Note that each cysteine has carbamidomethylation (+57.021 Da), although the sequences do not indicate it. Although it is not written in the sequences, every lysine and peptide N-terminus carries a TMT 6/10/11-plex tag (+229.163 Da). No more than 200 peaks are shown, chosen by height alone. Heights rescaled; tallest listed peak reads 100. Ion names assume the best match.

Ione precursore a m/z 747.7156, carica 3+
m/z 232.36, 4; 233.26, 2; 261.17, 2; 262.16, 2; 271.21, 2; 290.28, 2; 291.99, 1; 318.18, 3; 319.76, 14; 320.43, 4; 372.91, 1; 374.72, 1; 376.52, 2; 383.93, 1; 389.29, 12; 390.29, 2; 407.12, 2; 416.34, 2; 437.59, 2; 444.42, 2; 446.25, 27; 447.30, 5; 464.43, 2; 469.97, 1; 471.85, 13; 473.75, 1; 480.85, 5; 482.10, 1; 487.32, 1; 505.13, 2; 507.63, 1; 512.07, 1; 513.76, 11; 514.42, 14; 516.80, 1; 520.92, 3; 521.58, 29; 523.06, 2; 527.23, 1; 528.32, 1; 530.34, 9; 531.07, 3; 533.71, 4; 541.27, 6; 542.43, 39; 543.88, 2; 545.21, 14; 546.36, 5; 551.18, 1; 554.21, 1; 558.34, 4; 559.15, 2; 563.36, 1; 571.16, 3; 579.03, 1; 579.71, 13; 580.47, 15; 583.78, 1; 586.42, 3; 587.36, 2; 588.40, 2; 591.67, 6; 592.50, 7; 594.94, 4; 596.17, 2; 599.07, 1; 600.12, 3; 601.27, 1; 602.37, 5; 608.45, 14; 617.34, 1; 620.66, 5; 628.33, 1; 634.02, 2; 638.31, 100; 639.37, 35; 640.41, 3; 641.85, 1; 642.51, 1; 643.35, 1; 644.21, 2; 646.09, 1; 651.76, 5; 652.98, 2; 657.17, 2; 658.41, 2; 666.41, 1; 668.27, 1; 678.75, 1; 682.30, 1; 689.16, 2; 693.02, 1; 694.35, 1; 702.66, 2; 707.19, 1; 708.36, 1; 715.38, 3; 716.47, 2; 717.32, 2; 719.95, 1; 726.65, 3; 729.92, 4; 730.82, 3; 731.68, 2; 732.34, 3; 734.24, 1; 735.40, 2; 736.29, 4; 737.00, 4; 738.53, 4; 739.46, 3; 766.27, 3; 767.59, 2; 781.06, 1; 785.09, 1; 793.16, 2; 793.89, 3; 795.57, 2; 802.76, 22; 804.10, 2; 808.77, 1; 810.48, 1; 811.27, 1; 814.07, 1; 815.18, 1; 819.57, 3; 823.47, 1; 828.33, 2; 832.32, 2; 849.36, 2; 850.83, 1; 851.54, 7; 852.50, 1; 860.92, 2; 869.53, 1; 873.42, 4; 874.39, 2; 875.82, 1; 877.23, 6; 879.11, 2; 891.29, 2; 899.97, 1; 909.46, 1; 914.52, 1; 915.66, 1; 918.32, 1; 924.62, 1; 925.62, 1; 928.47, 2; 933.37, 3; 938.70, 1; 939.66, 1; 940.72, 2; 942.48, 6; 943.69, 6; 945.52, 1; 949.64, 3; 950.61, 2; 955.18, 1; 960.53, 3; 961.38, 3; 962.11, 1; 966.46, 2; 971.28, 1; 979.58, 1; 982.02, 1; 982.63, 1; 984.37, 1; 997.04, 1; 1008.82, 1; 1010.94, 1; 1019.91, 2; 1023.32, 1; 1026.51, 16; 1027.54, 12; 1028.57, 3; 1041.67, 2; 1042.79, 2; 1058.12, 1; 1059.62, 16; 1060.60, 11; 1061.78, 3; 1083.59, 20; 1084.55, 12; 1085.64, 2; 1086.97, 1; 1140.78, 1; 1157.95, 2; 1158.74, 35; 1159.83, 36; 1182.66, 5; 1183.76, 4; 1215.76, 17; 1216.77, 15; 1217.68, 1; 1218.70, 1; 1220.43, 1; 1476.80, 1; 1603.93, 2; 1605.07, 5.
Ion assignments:
* 232.36 = y2
* 319.76 = y6^2
* 444.42 = y4
* 513.76 = y9^2
* 530.34 = a3 or b7^2
* 541.27 = y5
* 542.43 = y10^2
* 558.34 = b3
* 608.45 = b9^2
* 638.31 = y6
* 639.37 = y6 13C
* 738.53 = b11^2
* 802.76 = b12^2
* 873.42 = b5
* 874.39 = b5 13C
* 942.48 = b6-H2O
* 960.53 = b6
* 1026.51 = y9
* 1027.54 = y9 13C
* 1059.62 = b7
* 1060.60 = b7 13C
* 1083.59 = y10
* 1084.55 = y10 13C
* 1158.74 = b8
* 1182.66 = y11
* 1183.76 = y11 13C
* 1215.76 = b9
* 1216.77 = b9 13C
Best candidate: WAAWESVVGPYQPPPDGR [very high]
Calculated monoisotopic mass: 2240.1217 Da
Precursor error: +1.4 ppm
Backbone bonds with an ion: 11 of 17
Protein match: Dynein-1-alpha heavy chain (PAPYR_6141, A0ABQ8UIC2)
Protein's organism: Paratrimastix pyriformis
Measured neutral mass: 2240.125 Da

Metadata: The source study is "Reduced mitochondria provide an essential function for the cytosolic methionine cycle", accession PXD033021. The biological source of the sample is Paratrimastix pyriformis. Conditions of this sample: material: cells; tmt channels: differential centrifugation subcellular fractions (LOPIT). Enzyme: trypsin. The measurements used Orbitrap Fusion as the mass spectrometer and CID for fragmentation. Fragment m/z values are accurate only to about 0.5.